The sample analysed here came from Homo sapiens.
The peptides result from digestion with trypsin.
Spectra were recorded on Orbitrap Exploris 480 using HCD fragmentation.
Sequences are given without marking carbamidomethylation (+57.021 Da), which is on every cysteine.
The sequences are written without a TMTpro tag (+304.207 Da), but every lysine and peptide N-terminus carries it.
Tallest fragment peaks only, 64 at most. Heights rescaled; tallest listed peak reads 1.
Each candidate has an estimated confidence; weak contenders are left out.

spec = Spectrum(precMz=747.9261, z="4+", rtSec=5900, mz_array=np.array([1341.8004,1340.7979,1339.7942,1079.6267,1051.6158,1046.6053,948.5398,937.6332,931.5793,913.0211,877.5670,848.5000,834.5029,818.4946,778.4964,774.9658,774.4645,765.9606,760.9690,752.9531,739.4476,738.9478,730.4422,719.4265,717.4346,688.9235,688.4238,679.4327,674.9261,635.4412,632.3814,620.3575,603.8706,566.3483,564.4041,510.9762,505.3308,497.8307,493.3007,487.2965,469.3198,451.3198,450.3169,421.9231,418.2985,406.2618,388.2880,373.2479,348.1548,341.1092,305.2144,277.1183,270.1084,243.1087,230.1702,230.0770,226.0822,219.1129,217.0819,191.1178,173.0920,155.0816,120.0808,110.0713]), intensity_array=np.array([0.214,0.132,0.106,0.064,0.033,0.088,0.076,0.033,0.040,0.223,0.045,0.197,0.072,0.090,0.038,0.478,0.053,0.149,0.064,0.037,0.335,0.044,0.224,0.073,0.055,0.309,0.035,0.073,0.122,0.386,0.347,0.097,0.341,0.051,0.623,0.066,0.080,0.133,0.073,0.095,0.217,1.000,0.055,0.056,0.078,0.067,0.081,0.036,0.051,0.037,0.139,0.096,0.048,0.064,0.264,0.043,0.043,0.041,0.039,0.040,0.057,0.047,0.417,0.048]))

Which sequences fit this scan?
TVKGPDGLTAFEATDNQAIK - secure

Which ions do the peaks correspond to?
120.0808 immonium F, 155.0816 internal-GP, 173.0920 internal-TA, 191.1178 internal-AF-CO, 217.0819 internal-TD, 219.1129 internal-AF, 230.0770 internal-DN, 243.1087 internal-NQ, 270.1084 internal-GPD, 277.1183 internal-FE, 305.2144 intact tag, 348.1548 internal-AFE, 406.2618 b_1, 451.3198 y_1, 469.3198 b_3++, 497.8307 b_4++, 505.3308 b_2, 564.4041 y_2, 603.8706 b_6++, 632.3814 b_7++, 635.4412 y_3, 688.9235 b_8++, 730.4422 b_9-H2O++, 739.4476 b_9++, 765.9606 b_10-H2O++, 774.9658 b_10++, 848.5000 b_11++, 913.0211 b_12++, 937.6332 b_3, 948.5398 b_13++

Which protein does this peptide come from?
Myotrophin (MTPN, P58546), residues 95 to 114.

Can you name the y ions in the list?
y1, y2 and y3.

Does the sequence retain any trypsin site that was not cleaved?
1, C-terminal to K3.